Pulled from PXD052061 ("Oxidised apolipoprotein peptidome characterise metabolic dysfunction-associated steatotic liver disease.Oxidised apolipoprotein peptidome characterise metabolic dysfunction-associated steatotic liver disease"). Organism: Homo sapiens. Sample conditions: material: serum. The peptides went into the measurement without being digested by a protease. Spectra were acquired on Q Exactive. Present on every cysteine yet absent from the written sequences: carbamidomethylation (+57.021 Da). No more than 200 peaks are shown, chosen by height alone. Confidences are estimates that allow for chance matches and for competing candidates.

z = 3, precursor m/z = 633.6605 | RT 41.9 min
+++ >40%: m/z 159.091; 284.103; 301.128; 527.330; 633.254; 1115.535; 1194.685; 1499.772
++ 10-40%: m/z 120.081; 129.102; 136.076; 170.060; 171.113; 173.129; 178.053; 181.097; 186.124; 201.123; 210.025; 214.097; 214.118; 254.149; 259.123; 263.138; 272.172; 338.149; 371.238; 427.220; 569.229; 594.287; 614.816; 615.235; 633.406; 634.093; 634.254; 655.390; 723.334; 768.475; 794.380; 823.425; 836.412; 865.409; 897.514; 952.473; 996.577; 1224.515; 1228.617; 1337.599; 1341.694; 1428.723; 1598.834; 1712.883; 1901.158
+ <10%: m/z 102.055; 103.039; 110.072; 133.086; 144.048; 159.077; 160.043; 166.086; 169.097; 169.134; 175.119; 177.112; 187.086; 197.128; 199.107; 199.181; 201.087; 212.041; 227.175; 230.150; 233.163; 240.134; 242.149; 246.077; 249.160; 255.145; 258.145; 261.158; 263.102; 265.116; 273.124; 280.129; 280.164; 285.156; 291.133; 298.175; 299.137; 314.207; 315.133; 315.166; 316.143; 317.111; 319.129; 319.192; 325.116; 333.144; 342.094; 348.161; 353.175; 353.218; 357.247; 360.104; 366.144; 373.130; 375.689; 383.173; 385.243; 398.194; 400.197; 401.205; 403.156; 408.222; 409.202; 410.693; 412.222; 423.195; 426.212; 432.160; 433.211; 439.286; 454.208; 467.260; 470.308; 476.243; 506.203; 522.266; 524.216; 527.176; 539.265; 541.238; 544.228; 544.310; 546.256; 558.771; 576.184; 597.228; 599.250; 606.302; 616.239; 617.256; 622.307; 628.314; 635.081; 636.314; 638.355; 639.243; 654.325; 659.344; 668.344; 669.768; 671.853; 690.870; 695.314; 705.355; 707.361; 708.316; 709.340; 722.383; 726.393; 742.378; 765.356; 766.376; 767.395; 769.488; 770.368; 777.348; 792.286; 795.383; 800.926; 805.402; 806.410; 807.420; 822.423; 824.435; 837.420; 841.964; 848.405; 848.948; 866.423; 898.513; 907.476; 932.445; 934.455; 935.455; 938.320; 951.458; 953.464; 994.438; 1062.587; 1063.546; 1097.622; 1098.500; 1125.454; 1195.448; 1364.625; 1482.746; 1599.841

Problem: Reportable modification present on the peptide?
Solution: No, none to report.

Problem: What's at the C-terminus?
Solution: Phenylalanine [F].

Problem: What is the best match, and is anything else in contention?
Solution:
1) WNVASLIYETKGEKNF (firm)

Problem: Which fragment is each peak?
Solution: 102.055 is immonium E; 120.081 is immonium F; 136.076 is immonium Y; 159.077 is AS internal; 159.091 is immonium W; 166.086 is y1; 171.113 is VA internal; 173.129 is SL-28 internal; 186.124 is KG internal; 199.181 is LI-28 internal; 201.123 is SL internal; 214.118 is NV internal; 227.175 is LI internal; 230.150 is TK internal; 240.134 is EK-18 internal; 258.145 is EK internal; 263.102 is y2-17; 280.129 is y2; 284.103 is b2-17; 285.156 is NVA internal; 301.128 is b2; 314.207 is SLI internal; 315.166 is KGE internal; 383.173 is b3-17; 385.243 is ASLI internal; 400.197 is b3; 401.205 is b3+i; 408.222 is y3; 412.222 is y7^2; 454.208 is b4-17; 541.238 is b5-17; 594.287 is y5; 606.302 is y10-17^2; 614.816 is y10^2; 654.325 is b6-17; 705.355 is y6-17; 722.383 is y6; 806.410 is y7-17; 807.420 is y7-17+i; 823.425 is y7; 824.435 is y7+i; 934.455 is y8-18; 935.455 is y8-18+i; 952.473 is y8; 1098.500 is y9-17; 1115.535 is y9; 1228.617 is y10; 1341.694 is y11; 1428.723 is y12; 1482.746 is y13-17; 1499.772 is y13; 1598.834 is y14; 1599.841 is y14+i; 1712.883 is y15

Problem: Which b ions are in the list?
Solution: b2 and b3.

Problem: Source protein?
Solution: Complement component C9 (C9, P02748), residues 197 to 212.

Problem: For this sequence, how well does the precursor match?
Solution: The calculated m/z is 633.6597, so the error is +1.2 ppm.

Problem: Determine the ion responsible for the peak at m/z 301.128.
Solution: The annotation at m/z 301.128 is b2, which stands for the first 2 residues (WN), charge 1+.